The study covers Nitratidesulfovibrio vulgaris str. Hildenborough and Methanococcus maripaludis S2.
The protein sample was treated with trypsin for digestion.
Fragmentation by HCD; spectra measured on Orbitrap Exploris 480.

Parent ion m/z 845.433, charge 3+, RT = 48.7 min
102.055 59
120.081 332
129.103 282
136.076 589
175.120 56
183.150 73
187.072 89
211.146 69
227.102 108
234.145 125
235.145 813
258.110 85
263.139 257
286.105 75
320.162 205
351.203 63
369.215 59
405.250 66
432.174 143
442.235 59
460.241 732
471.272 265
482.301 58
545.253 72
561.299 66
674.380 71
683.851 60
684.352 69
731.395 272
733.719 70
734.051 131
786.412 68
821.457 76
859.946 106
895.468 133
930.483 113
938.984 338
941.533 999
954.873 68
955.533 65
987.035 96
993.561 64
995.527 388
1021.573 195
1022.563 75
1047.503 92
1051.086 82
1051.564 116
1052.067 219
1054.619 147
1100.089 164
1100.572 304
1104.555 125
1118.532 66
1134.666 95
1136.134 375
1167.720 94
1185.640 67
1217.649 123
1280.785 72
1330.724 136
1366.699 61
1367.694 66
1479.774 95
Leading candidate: SSEQILSAFADNHITVFISAIDR, 99%
Elemental formula: C112H176N30O37
Calculated monoisotopic mass: 2533.2813 Da
Explained intensity: 24%
Bond coverage: 12 of 22
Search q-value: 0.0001
Taxon: Methanococcus maripaludis
Neutral mass: 2533.277 Da
Peak assignments:
m/z 175.120: y1+
m/z 561.299: y5+
m/z 674.380: y6+
m/z 821.457: y7+
m/z 1021.573: y9+
m/z 1134.666: y10+
m/z 786.412: y14++
m/z 859.946: y15++
m/z 895.468: y16++
m/z 938.984: y17++
m/z 995.527: y18++
m/z 1052.067: y19++
m/z 432.174: b4+
m/z 545.253: b5+
m/z 930.483: y17-NH3++
m/z 286.105: b3-H2O+
m/z 102.055: Imm-E
m/z 120.081: Imm-F
Further peaks fit a co-eluting peptide: YVGLDAEETFKLLIPLGTIPESK [z=3] - y2+ 234.145, b2+ 263.139, b3+ 320.162, y4+ 460.241, y7+ 731.395, y9+ 941.533, y10+ 1054.619, y12+ 1280.785, b12+ 1366.699, b13+ 1479.774